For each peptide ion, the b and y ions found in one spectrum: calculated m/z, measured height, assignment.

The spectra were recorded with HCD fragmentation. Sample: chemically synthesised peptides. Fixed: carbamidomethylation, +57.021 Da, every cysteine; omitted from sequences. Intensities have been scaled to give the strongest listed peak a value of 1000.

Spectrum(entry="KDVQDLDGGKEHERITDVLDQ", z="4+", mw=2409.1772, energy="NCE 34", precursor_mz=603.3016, MZ=[147.0764,244.1292,262.1034,343.1976,409.2106,471.2562,571.2797,586.2831,593.2910,607.9745,646.3168,647.3167,661.8204,679.3396,699.3672,717.0343,755.3766,814.3941,968.9716,970.4714,1018.5058], ab=[440,90,190,80,10,30,10,190,20,30,1000,80,20,330,30,50,290,110,310,40,180], label=["y1","b2","y2","b3","y10+++","b4","y15+++","b5","b11++","b16+++","b17+++","y17+++","b12++","b18+++","b6","b19+++","b20+++","b7","b17++","y17++","b18++"])

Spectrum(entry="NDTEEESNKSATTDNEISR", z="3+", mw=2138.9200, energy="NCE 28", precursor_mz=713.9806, MZ=[175.1190,230.0771,262.1510,331.1248,375.2350,417.7012,460.1674,468.2251,504.2776,524.2149,547.2596,567.7309,589.2100,603.2495,611.3071,618.3206,653.7733,668.3286,711.8446,733.3475,776.3659,805.2846,834.3952,840.8872,883.3534,905.4085,935.4429,955.9323,1006.4800,1013.4458,1093.5120,1134.4546,1205.4917,1306.5393], ab=[30,610,110,160,110,60,100,120,60,10,10,50,60,30,70,240,40,90,310,320,370,10,380,740,30,680,430,1000,150,150,180,10,50,10], label=["y1","b2","y2","b3","y3","y7++","b4","y8++","y4","b9++","y10++","b10++","b5","b11++","y11++","y5","b12++","y12++","y13++","y6","y14++","b7","y7","y15++","b16++","y16++","y8","y17++","y9","y18++","y10","b10","b11","b12"])

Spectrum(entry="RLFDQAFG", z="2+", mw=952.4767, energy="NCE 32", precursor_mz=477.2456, MZ=[223.1077,266.6476,270.1924,330.6768,417.2609,532.2878,660.3464,731.3835], ab=[340,10,50,30,70,500,750,1000], label=["y2","b4++","b2","b5++","b3","b4","b5","b6"])

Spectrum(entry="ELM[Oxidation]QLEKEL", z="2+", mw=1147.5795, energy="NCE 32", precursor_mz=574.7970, MZ=[132.1019,243.1339,261.1445,389.2395,390.1693,444.7284,453.7337,510.2757,631.3661,759.4247,888.4495,906.4601,1017.4921], ab=[508,1000,68,831,203,51,186,51,322,254,85,424,136], label=["y1","b2","y2","y3","b3","b7++","y7++","y8++","y5","y6","b7","y7","b8"])

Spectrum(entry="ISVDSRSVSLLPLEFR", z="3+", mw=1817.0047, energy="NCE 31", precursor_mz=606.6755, MZ=[175.1190,201.1234,322.1874,331.1870,387.7291,451.2299,466.2458,522.7878,564.3140,661.3668,702.4039,745.3839,759.9174,774.4509,809.4516,844.4523,852.9676,887.5349,931.4843,974.5670,1044.5684,1157.6525], ab=[40,120,120,350,30,70,50,30,90,1000,200,30,150,80,310,60,540,20,130,30,260,90], label=["y1","b2","y2","y5++","y6++","y3","b9++","b10++","y4","y5","y12++","b7","y13++","y6","y14++","b8","y15++","y7","b9","y8","b10","b11"])

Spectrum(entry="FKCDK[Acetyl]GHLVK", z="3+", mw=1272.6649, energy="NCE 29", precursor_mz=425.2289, MZ=[147.1128,246.1812,248.6657,276.1707,359.2653,362.2292,419.7427,436.2013,458.2107,496.3242,499.7580,514.7527,553.3456,563.8055,723.4512,778.3552,838.4781,915.4141,998.5088], ab=[960,370,100,210,260,200,70,50,570,130,1000,220,390,580,210,40,170,70,160], label=["y1","y2","y4++","b2","y3","y6++","y7++","b3","b7++","y4","y8++","b8++","y5","y9++","y6","b6","y7","b7","y8"])

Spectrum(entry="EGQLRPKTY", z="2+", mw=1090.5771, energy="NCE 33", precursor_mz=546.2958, MZ=[182.0812,187.0713,283.1288,315.1299,453.2638,455.7589,481.7745,508.2766,584.3151,664.3777,681.3679,777.4617,809.4628,905.5203,910.5105,962.5418], ab=[950,80,910,290,210,910,340,420,620,530,90,610,1000,210,160,180], label=["y1","b2","y2","b3","y7++","b8++","y8++","y4","b5","y5","b6","y6","b7","y7","b8","y8"])

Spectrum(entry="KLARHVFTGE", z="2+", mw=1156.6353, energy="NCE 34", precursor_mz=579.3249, MZ=[148.0604,205.0819,242.1863,303.6954,306.1296,313.2234,353.2296,426.7638,453.1980,458.7354,469.3245,477.2876,505.7983,552.2664,606.3834,689.3253,705.4518,845.4265,852.5203,916.4636,953.5679,1010.5894,1029.5476], ab=[913,563,75,125,550,25,613,1000,213,38,213,650,338,25,325,50,637,75,425,575,38,38,375], label=["y1","y2","b2","b5++","y3","b3","b6++","b7++","y4","y8++","b4","b8++","b9++","y5","b5","y6","b6","y7","b7","y8","b8","b9","y9"])

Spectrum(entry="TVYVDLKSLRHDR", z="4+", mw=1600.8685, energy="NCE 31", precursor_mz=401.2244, MZ=[175.1190,201.1234,290.1459,342.2052,380.5475,392.2146,413.5703,427.2048,456.2621,467.9247,512.8041,570.3176,619.8518,701.3835], ab=[350,130,20,70,50,200,80,30,220,120,350,1000,400,80], label=["y1","b2","y2","y8+++","y9+++","y6++","y10+++","y3","y7++","y11+++","y8++","y9++","y10++","y11++"])

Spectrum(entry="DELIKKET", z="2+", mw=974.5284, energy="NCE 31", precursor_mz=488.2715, MZ=[120.0655,245.0768,358.1609,366.2367,377.2031,428.7424,430.7580,471.2449,505.2980,618.3821,727.4349,731.4662,856.4775], ab=[320,1000,360,310,360,110,130,70,430,350,50,230,90], label=["y1","b2","b3","y6++","y3","b7++","y7++","b4","y4","y5","b6","y6","b7"])

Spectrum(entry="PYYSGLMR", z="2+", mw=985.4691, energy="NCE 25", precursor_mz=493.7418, MZ=[175.1190,261.1234,306.1594,419.2435,424.1867,476.2650,511.2187,563.2970,726.3604,889.4236], ab=[30,430,10,20,90,110,30,320,1000,390], label=["y1","b2","y2","y3","b3","y4","b4","y5","y6","y7"])